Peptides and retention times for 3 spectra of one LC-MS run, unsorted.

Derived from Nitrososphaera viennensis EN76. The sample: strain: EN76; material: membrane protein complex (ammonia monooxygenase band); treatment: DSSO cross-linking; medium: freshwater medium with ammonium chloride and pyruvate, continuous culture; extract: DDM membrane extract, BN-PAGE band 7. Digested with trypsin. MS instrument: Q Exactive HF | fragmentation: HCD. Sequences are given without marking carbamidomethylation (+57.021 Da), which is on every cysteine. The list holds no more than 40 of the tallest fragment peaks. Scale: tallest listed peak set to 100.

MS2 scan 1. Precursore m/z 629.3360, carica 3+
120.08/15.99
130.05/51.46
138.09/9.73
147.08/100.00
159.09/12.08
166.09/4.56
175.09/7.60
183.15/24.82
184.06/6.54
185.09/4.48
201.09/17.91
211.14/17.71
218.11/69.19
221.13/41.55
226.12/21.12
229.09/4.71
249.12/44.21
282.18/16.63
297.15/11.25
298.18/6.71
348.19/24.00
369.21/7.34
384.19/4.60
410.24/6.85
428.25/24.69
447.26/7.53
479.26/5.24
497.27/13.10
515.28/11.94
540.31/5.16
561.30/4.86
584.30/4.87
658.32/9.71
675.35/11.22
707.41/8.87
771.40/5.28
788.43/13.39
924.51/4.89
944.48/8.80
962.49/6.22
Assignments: 147.08 (y1), 218.11 (y2), 428.25 (y4), 515.28 (y5), 924.51 (y9), 249.12 (b2), 348.19 (b3), 447.26 (b4), 561.30 (b5), 675.35 (b6), 788.43 (b7), 962.49 (b9), 130.05 (y1-NH3), 201.09 (y2-NH3), 410.24 (y4-H2O), 497.27 (y5-H2O), 658.32 (b6-NH3), 771.40 (b7-NH3), 944.48 (b9-H2O), 221.13 (a2), 183.15 (internal PI-CO), 185.09 (internal SP), 211.14 (internal PI), 226.12 (internal PQ), 229.09 (internal NN), 282.18 (internal PIA), 297.15 (internal PQA), 298.18 (internal LSP), 369.21 (internal ALSP), 384.19 (internal SPQA), 120.08 (immonium F)
Ranking:
#1 TFVVNNISSPQALSPIAQ: 0.99
Elution time: 91.0 minutes

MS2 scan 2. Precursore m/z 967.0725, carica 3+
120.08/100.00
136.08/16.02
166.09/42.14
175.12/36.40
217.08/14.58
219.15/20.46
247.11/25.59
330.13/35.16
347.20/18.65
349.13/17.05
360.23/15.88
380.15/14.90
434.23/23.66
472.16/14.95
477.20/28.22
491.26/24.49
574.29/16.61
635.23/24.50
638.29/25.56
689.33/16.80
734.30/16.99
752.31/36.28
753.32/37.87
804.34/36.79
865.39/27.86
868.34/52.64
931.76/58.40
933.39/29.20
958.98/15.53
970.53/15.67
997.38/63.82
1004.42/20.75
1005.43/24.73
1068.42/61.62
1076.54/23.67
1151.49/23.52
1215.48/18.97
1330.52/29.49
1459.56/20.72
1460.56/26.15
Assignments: 175.12 (y1), 347.20 (y3), 434.23 (y4), 491.26 (y5), 638.29 (y6), 753.32 (y7), 868.34 (y8), 997.38 (y9), 1068.42 (y10), 1215.48 (y11), 1330.52 (y12), 1459.56 (y13), 752.31 (b7), 865.39 (b8), 574.29 (y6-CH4SO), 804.34 (y8-CH4SO), 933.39 (y9-CH4SO), 1004.42 (y10-CH4SO), 1151.49 (y11-CH4SO), 472.16 (b5-H2O), 635.23 (b6-H2O), 734.30 (b7-H2O), 217.08 (internal TD), 330.13 (internal VDD), 360.23 (internal VIF), 380.15 (internal SEY), 477.20 (internal FVDD), 120.08 (immonium F), 136.08 (immonium Y), 1005.43 (y10-CH4SO M+1), 1460.56 (y13 M+1)
Ranking:
#1 GTDSEYVIFVDDVEDFAEDDM[+15.9949]GSATR: 0.99
Elution time: 116.9 minutes

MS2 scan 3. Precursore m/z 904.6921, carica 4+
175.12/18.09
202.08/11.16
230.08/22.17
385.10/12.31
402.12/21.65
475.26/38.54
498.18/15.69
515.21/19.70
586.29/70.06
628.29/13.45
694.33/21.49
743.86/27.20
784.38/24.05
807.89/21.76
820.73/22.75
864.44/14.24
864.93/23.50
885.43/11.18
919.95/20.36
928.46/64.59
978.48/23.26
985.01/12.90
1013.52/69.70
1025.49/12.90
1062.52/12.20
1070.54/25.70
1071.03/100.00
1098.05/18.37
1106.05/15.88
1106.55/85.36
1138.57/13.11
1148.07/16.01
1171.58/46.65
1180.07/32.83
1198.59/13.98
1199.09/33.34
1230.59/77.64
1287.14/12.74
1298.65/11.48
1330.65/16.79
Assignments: 175.12 (y1), 475.26 (y4), 1171.58 (y10), 586.29 (y10²⁺), 694.33 (y12²⁺), 743.86 (y13²⁺), 807.89 (y14²⁺), 864.44 (y15²⁺), 928.46 (y16²⁺), 985.01 (y17²⁺), 1013.52 (y18²⁺), 1071.03 (y19²⁺), 1106.55 (y20²⁺), 1180.07 (y21²⁺), 1230.59 (y22²⁺), 820.73 (y22³⁺), 1287.14 (y23²⁺), 1330.65 (y24²⁺), 230.08 (b2), 402.12 (b4), 515.21 (b5), 628.29 (b6), 784.38 (b8), 885.43 (b9), 919.95 (y16-NH3²⁺), 1062.52 (y19-NH3²⁺), 1098.05 (y20-NH3²⁺), 1148.07 (y21-CH4SO²⁺), 1198.59 (y22-CH4SO²⁺), 1298.65 (y24-CH4SO²⁺), 385.10 (b4-NH3), 498.18 (b5-NH3), 1025.49 (b11-H2O), 1138.57 (b12-H2O), 202.08 (a2), 1199.09 (y22-CH4SO²⁺ M+1)
Ranking:
#1 NDDGLLGVTASITM[+15.9949]AN[+0.9840]GIQLQVTDPDRNVDTAQR: 0.98
Elution time: 96.7 minutes